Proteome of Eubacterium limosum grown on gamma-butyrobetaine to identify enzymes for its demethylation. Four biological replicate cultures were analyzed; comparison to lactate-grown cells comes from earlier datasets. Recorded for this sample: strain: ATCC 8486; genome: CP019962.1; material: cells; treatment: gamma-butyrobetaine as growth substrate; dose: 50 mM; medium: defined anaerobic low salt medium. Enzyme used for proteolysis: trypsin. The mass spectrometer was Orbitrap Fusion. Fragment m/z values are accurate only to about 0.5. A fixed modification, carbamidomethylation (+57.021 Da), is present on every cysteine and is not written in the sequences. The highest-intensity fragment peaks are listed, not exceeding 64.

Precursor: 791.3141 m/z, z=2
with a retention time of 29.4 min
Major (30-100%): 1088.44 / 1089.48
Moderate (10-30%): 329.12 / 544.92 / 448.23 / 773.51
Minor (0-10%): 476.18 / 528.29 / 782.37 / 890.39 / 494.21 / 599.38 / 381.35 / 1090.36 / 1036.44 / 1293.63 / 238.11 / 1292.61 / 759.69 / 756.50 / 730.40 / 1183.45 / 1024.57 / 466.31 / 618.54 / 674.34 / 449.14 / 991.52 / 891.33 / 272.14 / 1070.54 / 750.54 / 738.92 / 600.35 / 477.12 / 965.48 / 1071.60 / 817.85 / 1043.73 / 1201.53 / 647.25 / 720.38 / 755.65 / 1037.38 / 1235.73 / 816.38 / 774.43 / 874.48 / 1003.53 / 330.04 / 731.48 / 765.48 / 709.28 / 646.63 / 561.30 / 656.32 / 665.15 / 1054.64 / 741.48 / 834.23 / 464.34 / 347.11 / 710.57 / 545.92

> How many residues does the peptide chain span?
13 residues in total.

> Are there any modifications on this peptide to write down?
Yes, the peptide is modified: oxidation on M12.

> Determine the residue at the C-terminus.
Lysine, written K.

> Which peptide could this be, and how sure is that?
ECGFPTCMAFSM[+15.9949]K
Probability: 0.99

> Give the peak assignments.
b2-18 at 272.14 | b3-18 at 329.12 | y3 at 381.35 | a4 at 466.31 | b4-18 at 476.18 | b4-18 isotope at 477.12 | b4 at 494.21 | y4 at 528.29 | y9^2+ at 544.92 | y5 at 599.38 | y5 isotope at 600.35 | y10^2+ at 618.54 | b6-18 at 674.34 | y6 at 730.40 | y6 isotope at 731.48 | p-18^2+ at 782.37 | y7 at 890.39 | y7 isotope at 891.33 | y8 at 991.52 | b9-18 at 1036.44 | b9-18 isotope at 1037.38 | y9-18 at 1070.54 | y9 at 1088.44 | y9 isotope at 1089.48 | b10-18 at 1183.45 | b10 at 1201.53 | y11 at 1292.61

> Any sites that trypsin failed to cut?
No.

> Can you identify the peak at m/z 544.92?
m/z 544.92 is y9^2+: the last 9 residues (PTCMAFSMK), charge 2+.

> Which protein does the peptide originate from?
Acetyl-CoA decarbonylase/synthase complex subunit gamma (acsC, A0AAC9W2C6), residues 19 to 31 (not unique: other genes encoding it, 1).